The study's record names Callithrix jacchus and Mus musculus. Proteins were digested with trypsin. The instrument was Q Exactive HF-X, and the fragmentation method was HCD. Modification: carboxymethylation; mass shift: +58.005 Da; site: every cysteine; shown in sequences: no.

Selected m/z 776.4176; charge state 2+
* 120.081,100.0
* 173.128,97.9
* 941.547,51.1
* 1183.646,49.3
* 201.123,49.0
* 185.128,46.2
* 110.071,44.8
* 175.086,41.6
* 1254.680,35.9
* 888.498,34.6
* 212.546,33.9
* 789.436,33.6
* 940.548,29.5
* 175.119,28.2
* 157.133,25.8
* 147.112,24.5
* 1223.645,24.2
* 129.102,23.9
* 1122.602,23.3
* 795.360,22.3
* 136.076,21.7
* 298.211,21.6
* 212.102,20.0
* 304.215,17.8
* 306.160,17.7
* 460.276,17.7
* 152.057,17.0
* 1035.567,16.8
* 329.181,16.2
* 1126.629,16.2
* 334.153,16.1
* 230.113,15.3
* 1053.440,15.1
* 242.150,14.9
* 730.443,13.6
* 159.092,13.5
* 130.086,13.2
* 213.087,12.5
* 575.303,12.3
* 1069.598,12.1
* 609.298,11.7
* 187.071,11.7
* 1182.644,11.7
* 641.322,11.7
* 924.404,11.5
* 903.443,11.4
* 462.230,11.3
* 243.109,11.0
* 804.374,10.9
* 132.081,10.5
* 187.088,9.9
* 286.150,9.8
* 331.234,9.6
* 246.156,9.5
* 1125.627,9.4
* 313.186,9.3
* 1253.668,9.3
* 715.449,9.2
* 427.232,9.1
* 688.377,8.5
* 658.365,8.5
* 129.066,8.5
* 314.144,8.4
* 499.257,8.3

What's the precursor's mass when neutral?
Using (m/z − 1.00728) × 2, the mass is 1550.821 Da.

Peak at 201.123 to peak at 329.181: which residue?
The distance between the peaks is 128.058, which fits the residue mass of glutamine (Q), 128.059.

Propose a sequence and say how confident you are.
SLQTSFVTLDEAIK
Reliability: 99%

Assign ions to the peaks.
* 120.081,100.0 imm F
* 173.128,97.9 a2
* 941.547,51.1 ?
* 1183.646,49.3 ?
* 201.123,49.0 b2
* 185.128,46.2 ?
* 110.071,44.8 ?
* 175.086,41.6 ?
* 1254.680,35.9 ?
* 888.498,34.6 y8
* 212.546,33.9 ?
* 789.436,33.6 y7
* 940.548,29.5 ?
* 175.119,28.2 ?
* 157.133,25.8 ?
* 147.112,24.5 y1
* 1223.645,24.2 y11
* 129.102,23.9 y1-H2O
* 1122.602,23.3 y10
* 795.360,22.3 ?
* 136.076,21.7 ?
* 298.211,21.6 ?
* 212.102,20.0 ?
* 304.215,17.8 ?
* 306.160,17.7 ?
* 460.276,17.7 y4
* 152.057,17.0 ?
* 1035.567,16.8 y9
* 329.181,16.2 b3
* 1126.629,16.2 ?
* 334.153,16.1 ?
* 230.113,15.3 ?
* 1053.440,15.1 ?
* 242.150,14.9 ?
* 730.443,13.6 ?
* 159.092,13.5 ?
* 130.086,13.2 y1-NH3
* 213.087,12.5 ?
* 575.303,12.3 y5
* 1069.598,12.1 ?
* 609.298,11.7 ?
* 187.071,11.7 ?
* 1182.644,11.7 ?
* 641.322,11.7 ?
* 924.404,11.5 ?
* 903.443,11.4 ?
* 462.230,11.3 ?
* 243.109,11.0 ?
* 804.374,10.9 ?
* 132.081,10.5 ?
* 187.088,9.9 ?
* 286.150,9.8 ?
* 331.234,9.6 y3
* 246.156,9.5 ?
* 1125.627,9.4 ?
* 313.186,9.3 ?
* 1253.668,9.3 ?
* 715.449,9.2 ?
* 427.232,9.1 ?
* 688.377,8.5 ?
* 658.365,8.5 ?
* 129.066,8.5 ?
* 314.144,8.4 ?
* 499.257,8.3 ?

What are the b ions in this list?
b2 and b3.

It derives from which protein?
V-type proton ATPase subunit D (Atp6v1d, P57746, Mus musculus), residues 150 to 163 (not unique: other genes encoding it, 1).

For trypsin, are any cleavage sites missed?
None were missed.